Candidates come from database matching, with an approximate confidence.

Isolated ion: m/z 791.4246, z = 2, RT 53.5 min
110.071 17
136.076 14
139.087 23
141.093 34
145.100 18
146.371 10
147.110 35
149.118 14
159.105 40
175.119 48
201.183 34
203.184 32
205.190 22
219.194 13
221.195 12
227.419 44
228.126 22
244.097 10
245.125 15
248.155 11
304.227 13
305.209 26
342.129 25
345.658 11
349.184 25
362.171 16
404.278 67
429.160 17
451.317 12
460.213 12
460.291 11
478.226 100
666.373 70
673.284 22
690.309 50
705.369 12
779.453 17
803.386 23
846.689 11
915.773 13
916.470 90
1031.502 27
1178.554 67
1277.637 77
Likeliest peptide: [iTRAQ8plex]-VFDILPDESSR [99%]
Modified residues: an iTRAQ 8-plex tag on the N-terminus
Formula: C63[13C]7H112N17[15N]O23
Mass error: -0.4 ppm
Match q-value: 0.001
Precursor neutral mass: 1580.835 Da
Annotated peaks: y1 (175.119) | y2-17 (245.125) | internal-PDE (342.129) | y6(2+) (345.658) | y3 (349.184) | b1 (404.278) | internal-PDES (429.160) | y4-18 (460.213) | y4 (478.226) | b3 (666.373) | y6-17 (673.284) | y6 (690.309) | b4 (779.453) | y7 (803.386) | y8 (916.470) | y9 (1031.502) | y10 (1178.554)

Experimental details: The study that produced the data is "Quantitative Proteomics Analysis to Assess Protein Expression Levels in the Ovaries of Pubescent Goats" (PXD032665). Organism(s): Capra hircus. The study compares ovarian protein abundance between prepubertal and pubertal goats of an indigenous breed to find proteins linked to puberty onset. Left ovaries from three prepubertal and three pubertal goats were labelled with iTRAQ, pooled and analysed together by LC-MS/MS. The sample: strain: Anhui white goat; material: ovary; itraq mix: prepubertal and pubertal ovaries. The digesting enzyme was trypsin. What were the spectra measured on? Q Exactive HF.